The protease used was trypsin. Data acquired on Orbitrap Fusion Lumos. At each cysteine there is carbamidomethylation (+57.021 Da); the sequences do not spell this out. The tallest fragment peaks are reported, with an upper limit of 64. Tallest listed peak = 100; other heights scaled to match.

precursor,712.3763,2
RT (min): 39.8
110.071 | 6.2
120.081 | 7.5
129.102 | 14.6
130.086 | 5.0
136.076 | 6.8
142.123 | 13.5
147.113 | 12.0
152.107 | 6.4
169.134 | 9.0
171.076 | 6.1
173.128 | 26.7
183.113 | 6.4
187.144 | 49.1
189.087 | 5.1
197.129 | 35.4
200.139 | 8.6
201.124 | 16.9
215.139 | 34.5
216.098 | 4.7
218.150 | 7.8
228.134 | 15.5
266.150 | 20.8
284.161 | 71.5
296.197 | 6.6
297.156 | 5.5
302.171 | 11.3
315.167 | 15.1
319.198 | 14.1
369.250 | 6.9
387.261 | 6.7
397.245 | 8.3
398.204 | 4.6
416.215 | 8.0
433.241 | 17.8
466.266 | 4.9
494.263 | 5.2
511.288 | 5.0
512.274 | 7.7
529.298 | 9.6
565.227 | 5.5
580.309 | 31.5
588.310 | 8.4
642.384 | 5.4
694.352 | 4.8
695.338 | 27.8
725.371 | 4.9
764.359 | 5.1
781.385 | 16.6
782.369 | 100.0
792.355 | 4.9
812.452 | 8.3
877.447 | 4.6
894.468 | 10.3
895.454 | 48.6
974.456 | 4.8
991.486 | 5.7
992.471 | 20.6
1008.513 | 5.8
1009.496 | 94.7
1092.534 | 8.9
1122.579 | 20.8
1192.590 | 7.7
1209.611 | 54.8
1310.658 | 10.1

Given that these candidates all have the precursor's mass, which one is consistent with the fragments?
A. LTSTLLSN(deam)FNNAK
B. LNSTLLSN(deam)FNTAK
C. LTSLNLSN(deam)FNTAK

C = LTSLNLSN(deam)FNTAK.

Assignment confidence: firm, 98%
Labelled peaks: 120.081 (immonium F) | 129.102 (y1-18) | 130.086 (y1-17) | 147.113 (y1) | 171.076 (TS-18 internal) | 187.144 (a2) | 189.087 (TS internal) | 197.129 (b2-18) | 200.139 (y2-18) | 201.124 (y2-17) | 215.139 (b2) | 216.098 (NT internal) | 218.150 (y2) | 228.134 (LN internal) | 284.161 (b3-18) | 297.156 (SLN-18 internal) | 302.171 (b3) | 315.167 (SLN internal) | 319.198 (y3) | 397.245 (b4-18) | 416.215 (y4-17) | 433.241 (y4) | 511.288 (b5-18) | 512.274 (b5-17) | 529.298 (b5) | 580.309 (y5) | 642.384 (b6) | 695.338 (y6) | 764.359 (y7-18) | 782.369 (y7) | 877.447 (y8-18) | 895.454 (y8) | 991.486 (y9-18) | 992.471 (y9-17) | 1009.496 (y9) | 1122.579 (y10) | 1192.590 (y11-17) | 1209.611 (y11) | 1310.658 (y12)